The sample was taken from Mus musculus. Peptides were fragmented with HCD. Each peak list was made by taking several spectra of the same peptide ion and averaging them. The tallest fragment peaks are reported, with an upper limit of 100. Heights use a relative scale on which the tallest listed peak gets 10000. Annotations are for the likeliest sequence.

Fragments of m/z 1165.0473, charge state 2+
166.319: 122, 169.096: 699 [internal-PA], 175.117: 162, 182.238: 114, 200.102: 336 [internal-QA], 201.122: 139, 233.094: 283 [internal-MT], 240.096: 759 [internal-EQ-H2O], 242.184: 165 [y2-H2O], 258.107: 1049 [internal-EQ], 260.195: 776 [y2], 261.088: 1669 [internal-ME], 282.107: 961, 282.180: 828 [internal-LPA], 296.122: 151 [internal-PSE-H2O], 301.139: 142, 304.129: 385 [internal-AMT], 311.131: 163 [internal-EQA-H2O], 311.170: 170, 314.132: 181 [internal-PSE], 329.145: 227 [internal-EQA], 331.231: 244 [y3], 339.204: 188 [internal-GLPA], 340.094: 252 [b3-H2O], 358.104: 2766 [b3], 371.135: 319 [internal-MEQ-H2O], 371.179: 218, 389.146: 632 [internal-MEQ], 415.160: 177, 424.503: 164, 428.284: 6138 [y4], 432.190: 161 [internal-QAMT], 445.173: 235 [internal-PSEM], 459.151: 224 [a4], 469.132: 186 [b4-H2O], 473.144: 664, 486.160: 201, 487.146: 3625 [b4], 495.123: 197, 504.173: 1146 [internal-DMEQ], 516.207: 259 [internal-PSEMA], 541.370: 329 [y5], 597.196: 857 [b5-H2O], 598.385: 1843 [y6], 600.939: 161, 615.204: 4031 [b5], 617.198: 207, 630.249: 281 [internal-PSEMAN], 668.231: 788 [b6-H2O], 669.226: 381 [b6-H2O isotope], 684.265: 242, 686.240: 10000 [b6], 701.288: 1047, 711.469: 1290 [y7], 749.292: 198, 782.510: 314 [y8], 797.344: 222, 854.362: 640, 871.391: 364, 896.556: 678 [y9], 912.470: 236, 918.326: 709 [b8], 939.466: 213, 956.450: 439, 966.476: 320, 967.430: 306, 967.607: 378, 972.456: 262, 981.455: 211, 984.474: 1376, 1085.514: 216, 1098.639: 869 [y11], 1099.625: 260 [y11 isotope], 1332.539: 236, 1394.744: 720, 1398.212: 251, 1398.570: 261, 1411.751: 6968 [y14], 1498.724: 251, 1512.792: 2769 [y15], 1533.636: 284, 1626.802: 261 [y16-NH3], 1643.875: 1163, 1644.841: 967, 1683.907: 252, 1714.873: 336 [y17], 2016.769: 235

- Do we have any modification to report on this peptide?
  Yes - cyclisation to pyroglutamate on Q1.

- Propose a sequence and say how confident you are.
  Q[Gln->pyro-Glu]DMEQAMTPSEMANALGLPALK
Probability: 99%
Alternative assignments: none close

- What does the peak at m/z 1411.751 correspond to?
  The identity of the m/z 1411.751 peak is y14: the last 14 residues (PSEMANALGLPALK), charge 1+.